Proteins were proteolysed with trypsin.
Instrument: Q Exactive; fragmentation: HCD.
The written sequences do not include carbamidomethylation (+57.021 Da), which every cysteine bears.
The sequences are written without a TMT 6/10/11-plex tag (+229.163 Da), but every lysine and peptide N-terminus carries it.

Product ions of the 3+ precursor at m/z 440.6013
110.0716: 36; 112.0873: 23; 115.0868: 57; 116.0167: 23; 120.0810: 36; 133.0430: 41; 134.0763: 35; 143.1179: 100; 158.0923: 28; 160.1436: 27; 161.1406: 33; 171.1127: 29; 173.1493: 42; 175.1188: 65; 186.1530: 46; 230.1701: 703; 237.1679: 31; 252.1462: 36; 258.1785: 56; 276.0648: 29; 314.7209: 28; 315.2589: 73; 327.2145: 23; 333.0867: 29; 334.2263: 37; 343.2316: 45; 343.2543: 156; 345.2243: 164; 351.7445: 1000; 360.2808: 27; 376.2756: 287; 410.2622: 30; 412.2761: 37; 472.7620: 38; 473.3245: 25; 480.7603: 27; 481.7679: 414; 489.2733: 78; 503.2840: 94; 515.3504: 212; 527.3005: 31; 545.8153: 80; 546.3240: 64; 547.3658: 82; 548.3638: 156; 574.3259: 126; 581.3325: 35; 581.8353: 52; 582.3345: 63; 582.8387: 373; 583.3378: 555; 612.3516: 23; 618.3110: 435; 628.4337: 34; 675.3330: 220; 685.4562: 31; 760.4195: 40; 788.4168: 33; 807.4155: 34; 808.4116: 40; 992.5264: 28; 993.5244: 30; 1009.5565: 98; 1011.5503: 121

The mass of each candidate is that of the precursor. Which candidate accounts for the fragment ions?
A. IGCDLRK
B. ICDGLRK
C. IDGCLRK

Option B: ICDGLRK.

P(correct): 0.99
Identified fragments: 112.0873 imm. R-NH3; 133.0430 imm. C(cam); 143.1179 int. GL-CO; 171.1127 int. GL; 230.1701 intact tag; 258.1785 y2-NH3++; 276.0648 int. CD; 314.7209 y3-NH3++; 315.2589 a1; 327.2145 int. GLR; 333.0867 int. CDG; 343.2316 y4-NH3++; 343.2543 b1; 351.7445 y4++; 376.2756 y1; 472.7620 b6++; 480.7603 y6-NH3++; 489.2733 y6++; 503.2840 b2; 515.3504 y2-NH3; 618.3110 b3; 628.4337 y3-NH3; 675.3330 b4; 685.4562 y4-NH3; 760.4195 a5; 788.4168 b5